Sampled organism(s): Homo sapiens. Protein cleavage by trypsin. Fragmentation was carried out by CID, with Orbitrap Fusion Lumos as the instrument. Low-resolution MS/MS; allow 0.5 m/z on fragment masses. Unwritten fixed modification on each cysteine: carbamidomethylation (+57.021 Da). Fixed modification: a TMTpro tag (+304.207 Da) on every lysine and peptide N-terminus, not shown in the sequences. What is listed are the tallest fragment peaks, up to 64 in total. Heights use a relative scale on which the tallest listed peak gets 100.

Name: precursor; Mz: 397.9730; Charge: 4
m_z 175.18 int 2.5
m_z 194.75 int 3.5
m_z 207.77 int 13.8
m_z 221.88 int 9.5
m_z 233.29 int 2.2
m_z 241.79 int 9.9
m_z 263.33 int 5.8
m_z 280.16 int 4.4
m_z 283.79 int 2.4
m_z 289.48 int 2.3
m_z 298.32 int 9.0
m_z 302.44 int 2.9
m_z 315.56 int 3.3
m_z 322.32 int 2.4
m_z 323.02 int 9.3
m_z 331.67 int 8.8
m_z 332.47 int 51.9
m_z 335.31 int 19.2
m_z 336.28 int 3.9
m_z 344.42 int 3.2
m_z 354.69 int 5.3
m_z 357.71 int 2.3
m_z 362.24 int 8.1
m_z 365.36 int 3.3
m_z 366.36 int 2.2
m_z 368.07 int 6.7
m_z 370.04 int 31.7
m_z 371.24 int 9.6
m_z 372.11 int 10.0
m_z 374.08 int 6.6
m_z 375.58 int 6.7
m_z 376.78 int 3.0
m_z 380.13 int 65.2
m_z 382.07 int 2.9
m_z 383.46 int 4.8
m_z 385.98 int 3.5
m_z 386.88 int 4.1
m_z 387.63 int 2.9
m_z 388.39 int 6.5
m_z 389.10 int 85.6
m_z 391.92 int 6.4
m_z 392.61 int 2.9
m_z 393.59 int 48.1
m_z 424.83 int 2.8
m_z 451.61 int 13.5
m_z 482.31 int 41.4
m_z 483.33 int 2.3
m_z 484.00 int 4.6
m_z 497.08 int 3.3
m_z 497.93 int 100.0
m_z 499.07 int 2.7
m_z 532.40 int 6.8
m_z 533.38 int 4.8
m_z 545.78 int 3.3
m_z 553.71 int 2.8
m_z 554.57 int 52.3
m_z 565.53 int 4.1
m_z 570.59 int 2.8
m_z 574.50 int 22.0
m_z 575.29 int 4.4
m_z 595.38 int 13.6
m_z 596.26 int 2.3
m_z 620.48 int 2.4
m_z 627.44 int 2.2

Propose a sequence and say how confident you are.
HGRPLELFCR
ID confidence: high, 99%

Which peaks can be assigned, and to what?
* 175.18 = y1+
* 335.31 = y2+
* 482.31 = y3+
* 241.79 = y3++
* 595.38 = y4+
* 298.32 = y4++
* 574.50 = y9++
* 221.88 = b1++
* 497.93 = b6++
* 332.47 = b6+++
* 554.57 = b7++
* 370.04 = b7+++
* 393.59 = precursor-H2O++++
* 483.33 = y3+ iso1
* 596.26 = y4+ iso1

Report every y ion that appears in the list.
y1, y2, y3, y4 and y9.

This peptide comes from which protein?
E3 ubiquitin-protein ligase TRIM65 (TRIM65, Q6PJ69), residues 98 to 107.